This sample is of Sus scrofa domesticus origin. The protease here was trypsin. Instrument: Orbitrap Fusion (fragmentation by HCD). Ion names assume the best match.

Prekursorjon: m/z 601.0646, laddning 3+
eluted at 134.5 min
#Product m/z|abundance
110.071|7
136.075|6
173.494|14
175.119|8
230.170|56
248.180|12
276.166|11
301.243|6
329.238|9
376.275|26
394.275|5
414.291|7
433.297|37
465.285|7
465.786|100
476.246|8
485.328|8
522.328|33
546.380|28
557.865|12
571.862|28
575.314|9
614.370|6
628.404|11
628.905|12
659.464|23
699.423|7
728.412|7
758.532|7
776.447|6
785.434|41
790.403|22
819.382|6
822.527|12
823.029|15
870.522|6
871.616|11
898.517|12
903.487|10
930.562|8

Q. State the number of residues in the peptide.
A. 10 residues.

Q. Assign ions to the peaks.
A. tag ion = 230.170, y_1 = 376.275, y_2 = 433.297, b_4^2 = 465.786, b_5^2 = 522.328, y_3 = 546.380, b_6^2 = 571.862, b_7^2 = 628.404, b_7^2 isotope = 628.905, y_4 = 659.464, y_5 = 758.532, y_6 = 871.616, b_4 = 930.562

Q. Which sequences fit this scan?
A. (tmt)-EK(tmt)VDLVLLGK(tmt)
Posterior probability: 99%
Probable second peptide in the scan: (tmt)-ALAEGGGILSQVAETR, 3+, precursor 601.01. Ions: y_1 = 175.119, y_2 = 276.166, b_2 = 414.291, y_4 = 476.246, b_3 = 485.328, y_5 = 575.314, b_4 = 614.370, b_6 = 728.412, b_7 = 785.434, y_7 = 790.403, b_8 = 898.517, y_8 = 903.487